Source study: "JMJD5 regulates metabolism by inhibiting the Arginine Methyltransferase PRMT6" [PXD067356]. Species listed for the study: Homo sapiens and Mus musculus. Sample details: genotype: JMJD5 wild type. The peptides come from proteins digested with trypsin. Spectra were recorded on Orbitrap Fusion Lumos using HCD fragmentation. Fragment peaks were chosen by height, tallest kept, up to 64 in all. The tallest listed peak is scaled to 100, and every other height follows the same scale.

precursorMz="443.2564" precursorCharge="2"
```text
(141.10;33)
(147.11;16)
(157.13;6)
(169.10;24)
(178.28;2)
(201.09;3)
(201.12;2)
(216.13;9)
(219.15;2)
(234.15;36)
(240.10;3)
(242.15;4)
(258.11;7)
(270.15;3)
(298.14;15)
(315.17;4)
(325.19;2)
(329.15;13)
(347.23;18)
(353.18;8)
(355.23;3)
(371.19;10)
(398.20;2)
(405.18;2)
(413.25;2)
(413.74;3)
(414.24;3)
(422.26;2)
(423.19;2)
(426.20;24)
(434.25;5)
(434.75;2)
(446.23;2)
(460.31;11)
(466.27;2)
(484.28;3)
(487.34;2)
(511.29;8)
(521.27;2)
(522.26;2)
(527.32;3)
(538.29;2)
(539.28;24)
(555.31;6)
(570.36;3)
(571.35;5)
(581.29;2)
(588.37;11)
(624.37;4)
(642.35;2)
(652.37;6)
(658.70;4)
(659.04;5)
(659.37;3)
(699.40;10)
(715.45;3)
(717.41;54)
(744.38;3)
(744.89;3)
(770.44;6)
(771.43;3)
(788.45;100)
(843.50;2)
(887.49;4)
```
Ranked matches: {"PAEQLLSK": "very strong"}
Formula: C39H68N10O13 | Theoretical neutral mass: 884.4967 Da | Mass error: +1.7 ppm | Bonds covered: 7 of 7 | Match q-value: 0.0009 | Precursor neutral mass: 884.498 Da | Termini: one end was not made by the enzyme | Residues whose order the peaks leave open: none
Annotation: [(147.11, "y1"), (234.15, "y2"), (347.23, "y3"), (460.31, "y4"), (588.37, "y5"), (717.41, "y6"), (788.45, "y7"), (169.10, "b2"), (298.14, "b3"), (426.20, "b4"), (539.28, "b5"), (652.37, "b6"), (216.13, "y2-H2O"), (570.36, "y5-H2O"), (571.35, "y5-NH3"), (699.40, "y6-H2O"), (770.44, "y7-H2O"), (771.43, "y7-NH3"), (521.27, "b5-H2O"), (522.26, "b5-NH3"), (141.10, "a2"), (270.15, "a3"), (398.20, "a4"), (511.29, "a5"), (624.37, "a6"), (434.25, "p-H2O++"), (434.75, "p-NH3++"), (201.09, "int(AE)"), (201.12, "int(LS)"), (240.10, "int(EQ-H2O)"), (242.15, "int(QL)"), (258.11, "int(EQ)"), (329.15, "int(AEQ)"), (353.18, "int(EQL-H2O)"), (355.23, "int(QLL)"), (371.19, "int(EQL)"), (484.28, "int(EQLL)")]